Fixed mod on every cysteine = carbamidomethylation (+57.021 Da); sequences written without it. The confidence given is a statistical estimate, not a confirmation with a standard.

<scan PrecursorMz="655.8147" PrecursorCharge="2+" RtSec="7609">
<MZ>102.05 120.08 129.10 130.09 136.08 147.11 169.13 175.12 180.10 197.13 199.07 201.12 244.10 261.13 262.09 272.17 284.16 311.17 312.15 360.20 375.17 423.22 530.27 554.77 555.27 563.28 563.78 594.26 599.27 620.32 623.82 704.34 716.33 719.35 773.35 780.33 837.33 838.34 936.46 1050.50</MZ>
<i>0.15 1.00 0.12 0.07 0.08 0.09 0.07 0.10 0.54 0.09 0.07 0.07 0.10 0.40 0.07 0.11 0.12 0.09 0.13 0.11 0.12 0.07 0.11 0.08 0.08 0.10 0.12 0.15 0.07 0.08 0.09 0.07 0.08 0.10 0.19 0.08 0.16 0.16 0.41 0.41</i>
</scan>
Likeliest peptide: LM[Oxidation]NPTTDVFEK (99%)
Molecular formula: C57H91N13O20S | Monoisotopic mass: 1309.6224 Da | Error: -5.8 ppm | Share of listed intensity explained: 51% | Cleavages seen: 5 of 10 | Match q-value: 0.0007 | Order not fixed by the main ion series: P4-V8, F9-E10
Peaks accounted for: {"102.05": "immonium E", "120.08": "immonium F", "129.10": "y1-H2O", "130.09": "y1-NH3", "147.11": "y1", "197.13": "b2-CH4SO", "261.13": "b2", "262.09": "internal-M[Oxidation]N", "311.17": "b3-CH4SO", "375.17": "b3", "423.22": "y3", "599.27": "y10^2", "623.82": "p-CH4SO^2", "936.46": "y8", "1050.50": "y9"}

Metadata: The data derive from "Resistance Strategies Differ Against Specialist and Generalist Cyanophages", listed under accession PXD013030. Conditions of this sample: organism: Synechococcus; treatment: cyanophage infection. Digest: trypsin. For these measurements the instrument was Q Exactive and fragmentation was done by HCD.